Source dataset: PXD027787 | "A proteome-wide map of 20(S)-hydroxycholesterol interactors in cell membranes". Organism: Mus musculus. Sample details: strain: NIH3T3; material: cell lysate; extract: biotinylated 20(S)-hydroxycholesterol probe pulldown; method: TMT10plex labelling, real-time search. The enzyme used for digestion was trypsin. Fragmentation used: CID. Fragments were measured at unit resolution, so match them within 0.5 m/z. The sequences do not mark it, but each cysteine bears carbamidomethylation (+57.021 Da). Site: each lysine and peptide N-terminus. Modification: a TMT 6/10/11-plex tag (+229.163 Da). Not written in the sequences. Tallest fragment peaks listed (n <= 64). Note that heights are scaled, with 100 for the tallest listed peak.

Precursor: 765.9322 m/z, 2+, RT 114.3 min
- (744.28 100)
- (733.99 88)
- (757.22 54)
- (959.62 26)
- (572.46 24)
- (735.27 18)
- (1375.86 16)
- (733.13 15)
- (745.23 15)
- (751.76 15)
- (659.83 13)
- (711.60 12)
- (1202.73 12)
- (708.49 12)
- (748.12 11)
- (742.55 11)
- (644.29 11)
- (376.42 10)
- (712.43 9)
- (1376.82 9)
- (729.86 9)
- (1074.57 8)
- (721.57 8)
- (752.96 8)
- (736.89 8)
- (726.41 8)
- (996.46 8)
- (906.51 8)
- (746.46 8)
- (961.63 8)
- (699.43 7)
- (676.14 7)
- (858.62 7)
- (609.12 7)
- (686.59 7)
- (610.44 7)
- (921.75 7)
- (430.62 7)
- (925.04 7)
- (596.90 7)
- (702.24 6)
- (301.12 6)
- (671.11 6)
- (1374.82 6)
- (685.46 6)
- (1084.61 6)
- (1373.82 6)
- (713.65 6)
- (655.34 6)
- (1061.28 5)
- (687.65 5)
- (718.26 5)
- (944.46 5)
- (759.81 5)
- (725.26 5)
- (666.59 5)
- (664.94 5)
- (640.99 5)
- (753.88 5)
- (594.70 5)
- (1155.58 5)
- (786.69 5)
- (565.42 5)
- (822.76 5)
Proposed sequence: VQDTFTYAK
Match confidence: 99%
Next best: none
Mods: only the fixed ones
Matched intensity: 23%
Bonds covered: 8 of 8
Protein match: Y+L amino acid transporter 2 (Slc7a6, Q8BGK6)
Residues: 191-199
Taxon: Mus musculus
Neutral mass: 1529.850 Da
Peak assignments:
376.42: y1
610.44: y3
711.60: y4
858.62: y5
959.62: y6
1074.57: y7
1202.73: y8
572.46: b3
1084.61: b7
1155.58: b8
757.22: p-H2O^2